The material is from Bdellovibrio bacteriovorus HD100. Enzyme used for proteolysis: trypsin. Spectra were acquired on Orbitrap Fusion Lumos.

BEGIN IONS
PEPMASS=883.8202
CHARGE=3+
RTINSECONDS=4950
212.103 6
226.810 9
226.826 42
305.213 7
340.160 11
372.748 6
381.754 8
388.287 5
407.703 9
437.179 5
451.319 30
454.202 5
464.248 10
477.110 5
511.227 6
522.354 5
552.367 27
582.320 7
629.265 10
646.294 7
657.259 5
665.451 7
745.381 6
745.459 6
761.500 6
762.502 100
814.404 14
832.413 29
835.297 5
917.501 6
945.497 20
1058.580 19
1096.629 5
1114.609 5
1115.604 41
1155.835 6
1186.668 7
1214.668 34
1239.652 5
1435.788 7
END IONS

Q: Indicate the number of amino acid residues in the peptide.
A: Residues: 19.

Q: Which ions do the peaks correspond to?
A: 451.319 is y1, 552.367 is y2, 665.451 is y3, 762.502 is y4, 381.754 is y4^2+, 1096.629 is y7, 1435.788 is y10, 582.320 is b3, 745.381 is b4, 832.413 is b5, 945.497 is b6, 1058.580 is b7, 1115.604 is b8, 1214.668 is b9, 372.748 is y4-H2O^2+, 814.404 is b5-H2O, 917.501 is a6, 1186.668 is a9, 212.103 is int. PN, 340.160 is int. PNQ, 454.202 is int. PNQN, 511.227 is int. PNQNG, 305.213 is tag ion

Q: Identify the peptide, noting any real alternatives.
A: [TMTpro]-GYGYSLLGVPNQNGYPLTK[TMTpro]
Match confidence: firm

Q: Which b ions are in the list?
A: b3, b4, b5, b6, b7, b8 and b9.

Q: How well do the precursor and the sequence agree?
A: Theoretical m/z = 883.8226, thus error = -2.7 ppm.